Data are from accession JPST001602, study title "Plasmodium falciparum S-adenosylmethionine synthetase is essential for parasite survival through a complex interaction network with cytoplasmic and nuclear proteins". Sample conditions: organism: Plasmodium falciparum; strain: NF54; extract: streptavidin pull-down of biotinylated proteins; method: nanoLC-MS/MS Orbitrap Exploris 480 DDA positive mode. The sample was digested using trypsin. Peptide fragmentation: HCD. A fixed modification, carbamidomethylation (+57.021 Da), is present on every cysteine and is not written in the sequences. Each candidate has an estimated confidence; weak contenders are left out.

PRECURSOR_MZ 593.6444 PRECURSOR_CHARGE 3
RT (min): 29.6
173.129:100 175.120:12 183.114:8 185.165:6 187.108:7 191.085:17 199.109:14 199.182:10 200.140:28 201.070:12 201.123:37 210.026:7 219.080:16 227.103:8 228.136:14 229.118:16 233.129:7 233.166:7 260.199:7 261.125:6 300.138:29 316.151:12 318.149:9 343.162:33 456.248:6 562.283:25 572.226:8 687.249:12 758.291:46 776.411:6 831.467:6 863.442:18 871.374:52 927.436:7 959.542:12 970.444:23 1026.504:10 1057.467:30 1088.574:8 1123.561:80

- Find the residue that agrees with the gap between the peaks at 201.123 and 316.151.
  The match is aspartate (D): gap 115.028, residue mass 115.027.

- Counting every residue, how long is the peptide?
  The peptide is 15 residues long.

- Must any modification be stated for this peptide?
  None to report.

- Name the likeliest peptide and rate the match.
  TVDLNIPYSACELKR
Probability correct: 0.99

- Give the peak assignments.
  175.120 y1; 776.411 y6; 863.442 y7; 1026.504 y8; 1123.561 y9; 562.283 y9 2+; 201.123 b2; 316.151 b3; 200.140 y3-NH3 2+; 183.114 b2-H2O; 173.129 a2; 228.136 internal-LN; 229.118 internal-DL; 233.129 internal-PY-CO; 261.125 internal-PY; 343.162 internal-DLN; 456.248 internal-DLNI

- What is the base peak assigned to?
  m/z: 173.129 | Ion: a2 | Description: the first 2 residues (TV), charge 1+, minus CO

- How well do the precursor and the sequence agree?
  The expected m/z is 593.6417, making the error +4.5 ppm.